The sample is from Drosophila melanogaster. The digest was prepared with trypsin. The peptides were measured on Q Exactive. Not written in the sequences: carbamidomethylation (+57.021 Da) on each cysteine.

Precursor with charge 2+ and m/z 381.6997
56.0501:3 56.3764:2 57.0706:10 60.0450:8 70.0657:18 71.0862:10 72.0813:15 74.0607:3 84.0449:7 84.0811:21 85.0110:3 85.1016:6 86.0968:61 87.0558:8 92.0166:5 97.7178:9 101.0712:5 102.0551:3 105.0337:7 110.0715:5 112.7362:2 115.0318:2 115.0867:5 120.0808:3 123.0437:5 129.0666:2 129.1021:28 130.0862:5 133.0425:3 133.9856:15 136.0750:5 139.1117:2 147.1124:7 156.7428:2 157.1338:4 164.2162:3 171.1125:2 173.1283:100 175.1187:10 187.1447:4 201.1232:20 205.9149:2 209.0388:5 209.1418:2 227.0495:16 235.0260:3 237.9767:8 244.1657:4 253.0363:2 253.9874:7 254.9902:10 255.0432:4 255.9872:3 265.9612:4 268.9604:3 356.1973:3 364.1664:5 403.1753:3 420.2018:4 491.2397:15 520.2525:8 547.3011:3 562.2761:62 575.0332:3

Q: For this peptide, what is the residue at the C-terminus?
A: It is arginine (R).

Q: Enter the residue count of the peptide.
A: 7 residues.

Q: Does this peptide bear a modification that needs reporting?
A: The answer is no.

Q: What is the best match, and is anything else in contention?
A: SLAANMR
Certainty: 0.90

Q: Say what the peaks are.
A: [(60.0450, "a1"), (86.0968, "immonium L/I"), (87.0558, "immonium N"), (173.1283, "a2"), (175.1187, "y1"), (201.1232, "b2"), (244.1657, "a3"), (403.1753, "y3-NH3"), (420.2018, "y3"), (491.2397, "y4"), (562.2761, "y5")]

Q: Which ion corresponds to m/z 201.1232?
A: At m/z 201.1232: b2, corresponding to the first 2 residues (SL), charge 1+.

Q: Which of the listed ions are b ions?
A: b2.